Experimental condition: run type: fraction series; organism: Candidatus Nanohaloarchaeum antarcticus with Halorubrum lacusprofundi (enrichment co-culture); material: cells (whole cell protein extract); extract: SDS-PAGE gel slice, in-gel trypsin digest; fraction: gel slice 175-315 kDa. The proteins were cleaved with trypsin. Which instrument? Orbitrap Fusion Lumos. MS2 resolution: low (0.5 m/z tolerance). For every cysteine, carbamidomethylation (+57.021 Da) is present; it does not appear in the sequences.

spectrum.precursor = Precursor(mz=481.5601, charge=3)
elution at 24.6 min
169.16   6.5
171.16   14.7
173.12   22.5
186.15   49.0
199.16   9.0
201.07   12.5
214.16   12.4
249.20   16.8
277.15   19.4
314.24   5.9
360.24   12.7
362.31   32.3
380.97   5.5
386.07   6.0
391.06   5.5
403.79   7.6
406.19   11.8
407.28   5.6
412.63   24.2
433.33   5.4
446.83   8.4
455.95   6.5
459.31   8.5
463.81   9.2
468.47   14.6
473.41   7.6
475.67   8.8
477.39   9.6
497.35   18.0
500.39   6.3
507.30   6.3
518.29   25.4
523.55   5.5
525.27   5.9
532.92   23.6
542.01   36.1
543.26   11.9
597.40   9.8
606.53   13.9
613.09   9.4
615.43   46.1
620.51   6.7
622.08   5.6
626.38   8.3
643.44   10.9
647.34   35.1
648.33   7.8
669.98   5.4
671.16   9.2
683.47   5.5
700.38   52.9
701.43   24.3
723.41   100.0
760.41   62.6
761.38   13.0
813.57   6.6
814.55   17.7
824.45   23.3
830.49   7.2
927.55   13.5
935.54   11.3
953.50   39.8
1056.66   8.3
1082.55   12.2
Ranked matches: {"NVFEETPEHANR": "very strong"}
Mods: none
Chemical formula: C61H91N19O22
Theoretical neutral mass: 1441.6586 Da
Explained intensity: 48%
Observed mass: 1441.658 Da
Residues whose order the peaks leave open: N1-V2, A10-R12
Explained peaks:
723.41  y(6)
186.15  a(2)
615.43  y(10)^2
953.50  y(8)
542.01  y(9)^2
362.31  y(6)^2
412.63  y(7)^2
532.92  y(9)-H2O^2
824.45  y(7)
497.35  y(4)
249.20  y(4)^2
468.47  y(8)-H2O^2
606.53  y(10)-H2O^2
360.24  y(3)
214.16  b(2)
1082.55  y(9)
477.39  y(8)^2
475.67  parent-H2O^3
626.38  y(5)
403.79  y(7)-H2O^2